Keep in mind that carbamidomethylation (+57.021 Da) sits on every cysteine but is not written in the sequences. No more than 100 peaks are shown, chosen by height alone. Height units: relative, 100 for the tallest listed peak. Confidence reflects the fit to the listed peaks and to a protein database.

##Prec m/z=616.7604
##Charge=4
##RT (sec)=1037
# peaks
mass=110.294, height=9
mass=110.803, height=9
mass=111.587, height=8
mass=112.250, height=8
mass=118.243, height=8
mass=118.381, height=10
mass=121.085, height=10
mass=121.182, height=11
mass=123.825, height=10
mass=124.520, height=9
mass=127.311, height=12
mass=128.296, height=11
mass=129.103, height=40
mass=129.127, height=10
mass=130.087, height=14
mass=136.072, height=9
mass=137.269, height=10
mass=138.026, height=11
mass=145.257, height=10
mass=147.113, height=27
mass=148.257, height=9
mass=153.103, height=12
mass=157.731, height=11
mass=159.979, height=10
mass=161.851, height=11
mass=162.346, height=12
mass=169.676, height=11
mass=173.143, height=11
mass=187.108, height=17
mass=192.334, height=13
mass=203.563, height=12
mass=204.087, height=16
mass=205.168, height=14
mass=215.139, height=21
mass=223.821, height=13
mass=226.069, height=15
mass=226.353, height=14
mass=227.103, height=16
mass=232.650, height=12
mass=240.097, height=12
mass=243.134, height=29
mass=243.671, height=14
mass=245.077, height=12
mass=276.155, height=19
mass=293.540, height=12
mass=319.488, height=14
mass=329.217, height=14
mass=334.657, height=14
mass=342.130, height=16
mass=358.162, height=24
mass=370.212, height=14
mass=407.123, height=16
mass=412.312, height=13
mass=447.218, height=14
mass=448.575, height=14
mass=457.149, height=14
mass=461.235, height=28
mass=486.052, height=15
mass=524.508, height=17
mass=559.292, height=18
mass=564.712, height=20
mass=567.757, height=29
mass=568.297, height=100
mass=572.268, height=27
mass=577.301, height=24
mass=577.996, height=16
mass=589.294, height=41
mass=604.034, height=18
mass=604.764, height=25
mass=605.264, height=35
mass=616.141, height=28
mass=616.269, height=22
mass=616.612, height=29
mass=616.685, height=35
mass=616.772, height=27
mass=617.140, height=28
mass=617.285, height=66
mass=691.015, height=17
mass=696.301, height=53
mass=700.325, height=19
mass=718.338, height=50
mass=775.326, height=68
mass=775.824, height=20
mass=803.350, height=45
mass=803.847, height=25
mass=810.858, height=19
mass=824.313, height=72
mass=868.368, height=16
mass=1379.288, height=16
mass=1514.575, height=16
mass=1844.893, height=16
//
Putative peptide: KHQDEKEDS(+79.97)EPEDVEQGQEK
Match probability: 0.90
Error: +2.0 ppm | Bonds covered: 6 of 19 | Residues the ladder does not order: K1-D13, G17-Q18
What each peak is: b13 2+ = 824.313, b13-H3PO4 2+ = 775.326, y6 = 718.338, y5 = 589.294, y1-H2O = 129.103, b10-H3PO4 2+ 13C = 605.264, y4 = 461.235, y1 = 147.113, y5-NH3 = 572.268, b10-H3PO4 2+ = 604.764, b13-H3PO4 2+ 13C = 775.824, y6-H2O = 700.325, y2 = 276.155, b12-H2O = 1514.575, internal PED = 342.130, y1-NH3 = 130.087

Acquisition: The material is from Mus musculus. The study asks how loss of the nuclear-envelope phosphatase CTDNEP1 drives MYC-amplified medulloblastoma. Label-free phosphoproteomics compared primary cerebellar neural progenitor cells from Ctdnep1 conditional knockout mice with control mice to find candidate CTDNEP1 substrates. Proteolytic enzyme: trypsin. The peptides were measured on LTQ Orbitrap Elite.